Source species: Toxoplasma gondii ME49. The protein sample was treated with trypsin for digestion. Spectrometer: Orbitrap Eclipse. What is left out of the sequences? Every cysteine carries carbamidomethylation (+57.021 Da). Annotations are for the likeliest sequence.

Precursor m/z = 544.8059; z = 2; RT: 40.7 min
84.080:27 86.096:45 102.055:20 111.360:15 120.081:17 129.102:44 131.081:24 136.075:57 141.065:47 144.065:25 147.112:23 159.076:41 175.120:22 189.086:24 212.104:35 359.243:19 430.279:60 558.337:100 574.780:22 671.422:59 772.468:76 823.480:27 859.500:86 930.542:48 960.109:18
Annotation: {"y1": 175.120, "y3": 359.243, "y4": 430.279, "y5": 558.337, "y6": 671.422, "y7": 772.468, "y8": 859.500, "y9": 930.542, "b2": 159.076, "b2-H2O": 141.065, "b3-H2O": 212.104, "a2": 131.081, "int(ST)": 189.086, "immonium L/I": 86.096}
Possible peptides:
1. GTASTLQAALR	very strong, 99%
Intensity explained: 70%
Backbone bonds with an ion: 8 of 10
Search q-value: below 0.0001
Protein: WD domain, G-beta repeat-containing protein (TGME49_248290, S8G9M5)
Residues: 991-1001
Organism: Toxoplasma gondii